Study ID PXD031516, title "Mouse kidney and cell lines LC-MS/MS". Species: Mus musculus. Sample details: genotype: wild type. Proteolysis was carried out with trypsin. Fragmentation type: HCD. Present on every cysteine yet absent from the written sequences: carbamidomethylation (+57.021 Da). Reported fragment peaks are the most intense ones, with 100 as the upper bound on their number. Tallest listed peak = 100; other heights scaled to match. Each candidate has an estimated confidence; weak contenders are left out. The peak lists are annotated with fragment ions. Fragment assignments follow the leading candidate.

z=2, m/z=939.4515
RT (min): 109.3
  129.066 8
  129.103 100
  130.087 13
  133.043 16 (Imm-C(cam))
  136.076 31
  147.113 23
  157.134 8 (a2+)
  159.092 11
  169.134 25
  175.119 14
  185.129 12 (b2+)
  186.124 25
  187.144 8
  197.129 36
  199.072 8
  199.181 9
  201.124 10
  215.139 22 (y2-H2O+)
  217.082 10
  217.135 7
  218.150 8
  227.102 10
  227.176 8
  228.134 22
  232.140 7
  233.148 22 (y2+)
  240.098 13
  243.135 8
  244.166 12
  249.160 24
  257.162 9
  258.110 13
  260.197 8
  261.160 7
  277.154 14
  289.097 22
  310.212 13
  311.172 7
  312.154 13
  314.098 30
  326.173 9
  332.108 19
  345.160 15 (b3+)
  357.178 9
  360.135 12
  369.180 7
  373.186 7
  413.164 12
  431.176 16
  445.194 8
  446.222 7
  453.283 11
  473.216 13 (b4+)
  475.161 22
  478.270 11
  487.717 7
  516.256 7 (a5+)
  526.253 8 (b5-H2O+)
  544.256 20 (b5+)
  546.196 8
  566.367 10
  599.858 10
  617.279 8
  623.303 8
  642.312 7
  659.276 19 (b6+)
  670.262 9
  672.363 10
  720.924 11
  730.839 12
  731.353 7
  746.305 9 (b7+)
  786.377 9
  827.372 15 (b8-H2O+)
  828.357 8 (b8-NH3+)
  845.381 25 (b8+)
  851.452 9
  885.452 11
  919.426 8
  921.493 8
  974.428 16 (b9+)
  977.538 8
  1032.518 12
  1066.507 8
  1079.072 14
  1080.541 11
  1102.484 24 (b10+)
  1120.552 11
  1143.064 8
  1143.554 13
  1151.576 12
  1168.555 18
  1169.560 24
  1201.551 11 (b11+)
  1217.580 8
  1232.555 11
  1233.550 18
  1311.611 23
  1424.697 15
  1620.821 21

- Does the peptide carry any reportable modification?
  No, there is none to report.

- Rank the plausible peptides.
  LACQADSVEQVDDTILT
Confidence in the match: 0.90